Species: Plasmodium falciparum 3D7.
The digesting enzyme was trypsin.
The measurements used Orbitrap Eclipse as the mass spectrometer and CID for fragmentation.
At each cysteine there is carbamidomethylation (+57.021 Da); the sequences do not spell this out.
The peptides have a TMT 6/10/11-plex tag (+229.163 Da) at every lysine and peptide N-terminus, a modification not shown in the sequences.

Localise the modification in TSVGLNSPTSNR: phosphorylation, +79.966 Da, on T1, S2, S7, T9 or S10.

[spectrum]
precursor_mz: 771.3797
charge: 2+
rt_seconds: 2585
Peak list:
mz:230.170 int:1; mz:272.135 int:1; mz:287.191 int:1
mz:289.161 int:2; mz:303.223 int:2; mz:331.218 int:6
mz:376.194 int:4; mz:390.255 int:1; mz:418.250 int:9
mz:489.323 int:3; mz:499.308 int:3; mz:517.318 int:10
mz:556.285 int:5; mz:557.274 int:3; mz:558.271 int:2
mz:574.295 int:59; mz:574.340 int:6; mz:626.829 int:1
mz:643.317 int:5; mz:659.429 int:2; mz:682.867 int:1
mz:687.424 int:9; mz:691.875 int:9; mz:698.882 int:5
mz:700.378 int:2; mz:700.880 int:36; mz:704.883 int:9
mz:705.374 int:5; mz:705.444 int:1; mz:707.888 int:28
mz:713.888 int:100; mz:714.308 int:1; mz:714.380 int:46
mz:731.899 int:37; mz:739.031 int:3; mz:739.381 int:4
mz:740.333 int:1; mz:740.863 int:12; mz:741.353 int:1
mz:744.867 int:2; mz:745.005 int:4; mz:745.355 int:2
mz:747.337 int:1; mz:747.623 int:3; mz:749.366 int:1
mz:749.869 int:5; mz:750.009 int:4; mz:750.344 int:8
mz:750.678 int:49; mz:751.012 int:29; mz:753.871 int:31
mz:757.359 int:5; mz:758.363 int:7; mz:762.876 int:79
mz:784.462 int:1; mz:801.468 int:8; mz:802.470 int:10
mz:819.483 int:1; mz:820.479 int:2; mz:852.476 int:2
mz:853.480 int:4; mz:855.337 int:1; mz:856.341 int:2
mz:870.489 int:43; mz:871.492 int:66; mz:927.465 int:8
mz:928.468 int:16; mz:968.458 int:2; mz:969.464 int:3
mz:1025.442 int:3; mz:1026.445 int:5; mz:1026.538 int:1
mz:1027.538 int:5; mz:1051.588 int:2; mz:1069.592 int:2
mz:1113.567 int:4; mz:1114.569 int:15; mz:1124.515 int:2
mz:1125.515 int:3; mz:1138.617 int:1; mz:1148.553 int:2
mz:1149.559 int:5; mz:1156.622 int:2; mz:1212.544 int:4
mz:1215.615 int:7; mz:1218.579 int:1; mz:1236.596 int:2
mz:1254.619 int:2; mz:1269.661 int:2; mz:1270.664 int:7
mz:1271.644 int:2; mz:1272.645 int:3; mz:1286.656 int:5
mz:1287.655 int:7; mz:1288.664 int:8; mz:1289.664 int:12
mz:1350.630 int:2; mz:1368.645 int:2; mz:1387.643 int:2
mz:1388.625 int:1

Ion evidence (y(5) at 574.295 and b(7) at 968.458) fits S7, not T9. Fits S7, not S10: y(3) at 376.194, y(5) at 574.295 and b(7) at 968.458. On the basis of b(2) at 418.250, b(3) at 517.318 and b(5) at 687.424, the site that fits is S7, not S2. Position of the modification: S7. Written out: TSVGLNS[Phospho]PTSNR.

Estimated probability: 0.99
Matched peaks:
| m/z | ion |
|---|---|
| 574.295 | y(5) |
| 870.489 | b(7)-H3PO4 |
| 517.318 | b(3) |
| 687.424 | b(5) |
| 418.250 | b(2) |
| 801.468 | b(6) |
| 927.465 | y(9)-H3PO4 |
| 574.340 | b(4) |
| 331.218 | b(1) |
| 757.359 | y(7)-H3PO4 |
| 643.317 | y(6)-H3PO4 |
| 556.285 | y(5)-H2O |
| 1113.567 | y(11)-H3PO4 |
| 376.194 | y(3) |
| 489.323 | a(3) |
| 1025.442 | y(9) |
| 499.308 | b(3)-H2O |
| 289.161 | y(2) |
| 1269.661 | b(11)-H3PO4 |
| 1148.553 | b(9)-H2O |
| 968.458 | b(7) |
| 303.223 | a(1) |
| 659.429 | a(5) |
| 1124.515 | y(10) |
| 1026.538 | y(10)-H3PO4 |
| 230.170 | intact tag |
| 855.337 | y(7) |
| 272.135 | y(2)-NH3 |
| 390.255 | a(2) |